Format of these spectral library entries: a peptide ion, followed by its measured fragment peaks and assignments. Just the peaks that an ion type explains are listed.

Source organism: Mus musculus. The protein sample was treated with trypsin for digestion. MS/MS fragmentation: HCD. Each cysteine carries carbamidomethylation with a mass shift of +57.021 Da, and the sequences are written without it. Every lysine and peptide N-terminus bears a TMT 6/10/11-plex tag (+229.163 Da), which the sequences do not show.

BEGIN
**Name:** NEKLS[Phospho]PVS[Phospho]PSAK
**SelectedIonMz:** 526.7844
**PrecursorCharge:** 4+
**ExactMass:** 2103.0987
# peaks
102.055=2427 Imm-E | 230.170=9983 cleaved tag | 350.713=1866 y5-H3PO4^2
376.275=10000 y1 | 415.759=4845 b3^2 | 447.313=7709 y2
472.302=2032 b4^2 | 506.813=6451 b5-H3PO4^2 | 534.345=7829 y3
555.341=1676 b6-H3PO4^2 | 555.840=1676 b6-H3PO4^2 13C | 604.874=896 b7-H3PO4^2
631.398=1565 y4
END
Conf.: very high

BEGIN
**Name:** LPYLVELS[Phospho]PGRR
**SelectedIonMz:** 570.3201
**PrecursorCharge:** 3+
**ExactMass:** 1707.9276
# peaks
102.055=767 Imm-E | 112.087=889 Imm-R-NH3 | 136.076=367 Imm-Y
175.119=2842 y1 | 229.118=266 int. VE | 230.170=2903 cleaved tag
233.128=981 int. PY-CO | 234.637=461 y4-NH3^2 | 243.151=3665 y4^2
261.123=1294 int. PY | 277.662=637 y5-H3PO4^2 | 311.182=259 int. PGR
315.259=1664 a1 | 334.203=2280 y6-H3PO4^2 | 343.254=5024 b1
371.214=301 y3-NH3 | 374.207=867 int. PYL | 398.725=562 y7-H3PO4^2
440.307=634 b2 | 448.259=579 y8-H3PO4^2 | 468.267=536 y4-NH3
485.294=501 y4 | 504.801=399 y9-H3PO4^2 | 537.657=10000 parent-H3PO4^3
554.316=586 y5-H3PO4 | 575.375=975 a3 | 586.332=415 y10-H3PO4^2
603.370=6104 b3 | 634.859=3362 y11-H3PO4^2 | 667.399=994 y6-H3PO4
688.459=1084 a4 | 716.454=4609 b4 | 718.927=362 b11-H3PO4^2
796.442=1256 y7-H3PO4 | 815.522=959 b5 | 895.510=669 y8-H3PO4
944.563=876 b6
END
Conf.: very high

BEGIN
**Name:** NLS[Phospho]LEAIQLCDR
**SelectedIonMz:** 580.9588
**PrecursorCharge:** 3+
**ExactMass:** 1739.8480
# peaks
101.071=2404 Imm-Q | 102.055=5731 Imm-E | 112.087=471 Imm-R-NH3
133.043=1524 Imm-C(cam) | 158.092=982 y1-NH3 | 175.119=6719 y1
214.155=747 int. IQ-CO | 230.170=2907 cleaved tag | 242.150=1416 int. IQ
273.119=862 y2-NH3 | 276.064=741 int. CD | 290.145=1584 y2
313.186=817 int. AIQ | 337.158=1895 y5-H2O^2 | 344.213=2876 b1
429.301=739 a2 | 433.149=1957 y3-NH3 | 450.176=4645 y3
457.297=2695 b2 | 526.319=5000 b3-H3PO4 | 546.234=436 y4-NH3
563.260=8168 y4 | 639.402=7129 b4-H3PO4 | 673.308=1382 y5-H2O
674.293=3705 y5-NH3 | 691.319=8879 y5 | 768.445=10000 b5-H3PO4
804.401=2679 y6 | 839.482=6945 b6-H3PO4 | 866.417=1156 b5
875.439=2898 y7 | 937.462=1410 b6 | 952.563=760 b7-H3PO4
1004.476=827 y8
END
Conf.: very high